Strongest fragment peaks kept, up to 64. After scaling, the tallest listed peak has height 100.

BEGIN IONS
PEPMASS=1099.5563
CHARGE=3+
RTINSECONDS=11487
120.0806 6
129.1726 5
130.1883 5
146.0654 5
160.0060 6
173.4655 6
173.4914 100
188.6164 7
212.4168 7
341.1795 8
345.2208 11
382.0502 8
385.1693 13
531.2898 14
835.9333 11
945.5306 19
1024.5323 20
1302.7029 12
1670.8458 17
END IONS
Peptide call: SPLSAASPAELPTEGAFPDGVEDISTLLADVAR
Reliability: low
Annotation: 120.0806 -> Imm-F, 345.2208 -> y3, 385.1693 -> internal-SPAE, 531.2898 -> y5, 835.9333 -> y16²⁺, 945.5306 -> y9, 1024.5323 -> b11, 1302.7029 -> y12, 1670.8458 -> y16

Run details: Source species: Mus musculus. Protease for the digest: trypsin. Fragment spectra were generated by HCD and measured on Orbitrap Fusion Lumos.